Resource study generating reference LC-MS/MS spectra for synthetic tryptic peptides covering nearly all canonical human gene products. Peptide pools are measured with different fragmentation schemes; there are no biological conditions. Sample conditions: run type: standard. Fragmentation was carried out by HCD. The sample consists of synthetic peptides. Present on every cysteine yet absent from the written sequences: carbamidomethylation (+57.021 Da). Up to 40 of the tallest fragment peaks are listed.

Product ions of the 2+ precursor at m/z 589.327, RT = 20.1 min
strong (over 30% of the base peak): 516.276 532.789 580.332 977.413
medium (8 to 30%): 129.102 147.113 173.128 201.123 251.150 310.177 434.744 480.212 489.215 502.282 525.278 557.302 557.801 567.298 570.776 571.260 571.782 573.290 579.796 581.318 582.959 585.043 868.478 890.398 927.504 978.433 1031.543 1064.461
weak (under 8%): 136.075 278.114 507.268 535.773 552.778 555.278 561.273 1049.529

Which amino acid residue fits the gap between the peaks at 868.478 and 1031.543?
With a residue mass of 163.063, tyrosine (Y) matches the gap of 163.065.

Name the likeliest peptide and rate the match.
- IHTRVNFYK - fairly high, 95%

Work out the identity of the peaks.
* 516.28 = b8^2+
* 532.79 = y8^2+
* 927.50 = y7
* 1031.54 = b8
* 147.11 = y1
* 868.48 = b7
* 129.10 = y1-18
* 434.74 = b7^2+
* 251.15 = b2
* 310.18 = y2
* 136.08 = imm. Y
* 507.27 = b8-18^2+

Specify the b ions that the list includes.
b2, b7 and b8.

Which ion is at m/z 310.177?
m/z 310.177 is due to y2, that is, the last 2 residues (YK), charge 1+.

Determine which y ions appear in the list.
y1, y2, y7 and y8.